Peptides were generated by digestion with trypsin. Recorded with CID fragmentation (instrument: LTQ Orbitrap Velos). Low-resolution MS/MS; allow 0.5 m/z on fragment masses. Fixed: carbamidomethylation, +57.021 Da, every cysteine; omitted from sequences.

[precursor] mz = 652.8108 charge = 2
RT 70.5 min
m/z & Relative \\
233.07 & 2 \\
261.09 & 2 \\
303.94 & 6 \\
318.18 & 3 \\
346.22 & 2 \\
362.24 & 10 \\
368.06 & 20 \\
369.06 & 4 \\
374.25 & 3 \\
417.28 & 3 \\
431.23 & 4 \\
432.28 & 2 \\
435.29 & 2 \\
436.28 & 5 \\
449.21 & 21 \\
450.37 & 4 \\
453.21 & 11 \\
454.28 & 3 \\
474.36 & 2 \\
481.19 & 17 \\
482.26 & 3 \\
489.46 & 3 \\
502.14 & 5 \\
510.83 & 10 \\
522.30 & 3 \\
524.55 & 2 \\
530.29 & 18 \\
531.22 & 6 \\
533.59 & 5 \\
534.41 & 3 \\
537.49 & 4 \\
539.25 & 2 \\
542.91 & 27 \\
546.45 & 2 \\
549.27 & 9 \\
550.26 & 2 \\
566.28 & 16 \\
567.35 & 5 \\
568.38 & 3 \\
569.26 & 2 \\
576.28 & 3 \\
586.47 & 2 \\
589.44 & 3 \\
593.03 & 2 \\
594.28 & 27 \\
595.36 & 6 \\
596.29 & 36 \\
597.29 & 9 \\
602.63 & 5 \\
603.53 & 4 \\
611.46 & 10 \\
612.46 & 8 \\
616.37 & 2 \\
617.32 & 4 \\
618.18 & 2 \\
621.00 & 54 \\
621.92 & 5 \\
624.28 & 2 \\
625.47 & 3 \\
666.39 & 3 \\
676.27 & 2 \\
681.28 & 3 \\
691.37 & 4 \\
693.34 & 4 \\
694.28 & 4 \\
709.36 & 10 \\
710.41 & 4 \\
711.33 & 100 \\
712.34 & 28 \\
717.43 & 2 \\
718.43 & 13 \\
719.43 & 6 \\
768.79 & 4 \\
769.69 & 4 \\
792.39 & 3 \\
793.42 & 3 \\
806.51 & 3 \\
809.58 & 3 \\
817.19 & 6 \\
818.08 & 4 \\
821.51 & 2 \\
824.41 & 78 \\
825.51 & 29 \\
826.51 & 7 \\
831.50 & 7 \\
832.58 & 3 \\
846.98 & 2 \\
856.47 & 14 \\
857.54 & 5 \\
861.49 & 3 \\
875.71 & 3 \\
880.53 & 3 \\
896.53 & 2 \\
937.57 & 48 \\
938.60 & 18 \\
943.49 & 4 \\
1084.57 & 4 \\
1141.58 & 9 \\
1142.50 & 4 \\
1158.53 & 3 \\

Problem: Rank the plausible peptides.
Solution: YGM[+15.9949]LLDFSSQK - 99%

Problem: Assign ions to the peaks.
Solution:
y3	362.24
b3	368.06
b3 13C	369.06
y4-18	431.23
y4	449.21
y4 13C	450.37
a4	453.21
b4	481.19
b4 13C	482.26
y9^2	542.91
a5	566.28
b5-18	576.28
b5	594.28
b5 13C	595.36
y5	596.29
y5 13C	597.29
b6-18	691.37
y6-18	693.34
b6	709.36
b6 13C	710.41
y6	711.33
y6 13C	712.34
y7	824.41
y7 13C	825.51
b7	856.47
b7 13C	857.54
y8	937.57
y8 13C	938.60
b8	943.49
y9	1084.57
y10	1141.58
y10 13C	1142.50
b10	1158.53

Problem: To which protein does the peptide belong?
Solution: Lipoprotein (mhp377, Q600S7, Mesomycoplasma hyopneumoniae), residues 144 to 154.

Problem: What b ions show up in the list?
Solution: b3, b4, b5, b6, b7, b8 and b10.

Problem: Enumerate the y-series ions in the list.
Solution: y3, y4, y5, y6, y7, y8, y9 and y10.

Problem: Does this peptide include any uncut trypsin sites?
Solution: Missed cleavages: none.